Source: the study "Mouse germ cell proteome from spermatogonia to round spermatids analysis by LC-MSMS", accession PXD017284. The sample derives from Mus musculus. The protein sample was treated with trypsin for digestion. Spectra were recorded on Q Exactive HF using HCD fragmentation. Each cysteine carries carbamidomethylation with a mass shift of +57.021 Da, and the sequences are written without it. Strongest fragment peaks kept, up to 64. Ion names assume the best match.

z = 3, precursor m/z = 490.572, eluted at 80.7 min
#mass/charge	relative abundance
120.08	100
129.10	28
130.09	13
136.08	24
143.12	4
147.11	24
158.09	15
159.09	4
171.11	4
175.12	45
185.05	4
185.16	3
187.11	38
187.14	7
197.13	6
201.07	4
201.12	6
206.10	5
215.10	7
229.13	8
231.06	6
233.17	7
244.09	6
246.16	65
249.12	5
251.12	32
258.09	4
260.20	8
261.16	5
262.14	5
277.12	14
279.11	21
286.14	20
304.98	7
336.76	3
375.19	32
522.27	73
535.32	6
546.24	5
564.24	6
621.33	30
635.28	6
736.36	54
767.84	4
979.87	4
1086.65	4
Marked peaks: y1 175.12 | y2 246.16 | y3 375.19 | y4 522.27 | y5 621.33 | y6 736.36 | b2 279.11 | b5 564.24 | b6 635.28 | y1-NH3 158.09 | y2-NH3 229.13 | b5-H2O 546.24 | a2 251.12 | internal LG-CO 143.12 | internal LG 171.11 | internal VD-CO 187.11 | internal VD 215.10 | internal FL-CO 233.17 | internal GDA 244.09 | internal FE-CO 249.12 | internal FL 261.16 | internal FE 277.12 | internal LGD 286.14 | imm F 120.08
Candidate sequences:
  MFLGDAVDVFEAR, firm
Modifications: none | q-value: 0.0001